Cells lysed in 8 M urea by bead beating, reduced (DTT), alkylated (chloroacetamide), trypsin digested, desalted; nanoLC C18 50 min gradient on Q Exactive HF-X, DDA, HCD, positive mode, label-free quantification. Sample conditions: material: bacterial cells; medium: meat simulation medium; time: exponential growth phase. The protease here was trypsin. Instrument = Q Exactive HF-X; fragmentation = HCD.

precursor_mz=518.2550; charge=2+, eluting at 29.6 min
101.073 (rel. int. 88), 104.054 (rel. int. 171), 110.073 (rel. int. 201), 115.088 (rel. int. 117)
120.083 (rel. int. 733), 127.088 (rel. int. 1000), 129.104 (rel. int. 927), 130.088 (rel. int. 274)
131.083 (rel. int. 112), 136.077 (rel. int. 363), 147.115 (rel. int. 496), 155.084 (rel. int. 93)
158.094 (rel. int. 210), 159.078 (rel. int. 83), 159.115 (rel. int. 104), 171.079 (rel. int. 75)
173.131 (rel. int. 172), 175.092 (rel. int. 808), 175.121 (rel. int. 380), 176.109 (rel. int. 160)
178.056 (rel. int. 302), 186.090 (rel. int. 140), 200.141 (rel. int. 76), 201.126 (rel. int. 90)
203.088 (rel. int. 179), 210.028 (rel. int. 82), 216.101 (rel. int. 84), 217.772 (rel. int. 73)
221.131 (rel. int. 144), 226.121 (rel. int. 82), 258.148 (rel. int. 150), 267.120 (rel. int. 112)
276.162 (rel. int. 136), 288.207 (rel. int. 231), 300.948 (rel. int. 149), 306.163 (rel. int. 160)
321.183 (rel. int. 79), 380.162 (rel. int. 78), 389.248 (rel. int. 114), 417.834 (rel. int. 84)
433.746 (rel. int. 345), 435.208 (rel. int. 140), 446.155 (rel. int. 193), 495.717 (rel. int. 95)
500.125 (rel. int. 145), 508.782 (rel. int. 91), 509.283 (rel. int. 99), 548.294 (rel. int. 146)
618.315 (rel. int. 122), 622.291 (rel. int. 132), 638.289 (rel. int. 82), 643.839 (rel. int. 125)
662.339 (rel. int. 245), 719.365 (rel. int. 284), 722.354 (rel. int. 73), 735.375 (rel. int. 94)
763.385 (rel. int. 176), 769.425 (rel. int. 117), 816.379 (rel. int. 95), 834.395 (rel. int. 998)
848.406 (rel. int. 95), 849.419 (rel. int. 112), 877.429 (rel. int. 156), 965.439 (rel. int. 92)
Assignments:
104.054  M immonium
131.083  a2
158.094  y1-17
159.078  b2
175.121  y1
306.163  y2
435.208  y3
548.294  y4
662.339  y5
763.385  y6
877.429  y7
Top hit: ASNTNIEMR [90%]
Error: +13.5 ppm; Measured neutral mass: 1034.495 Da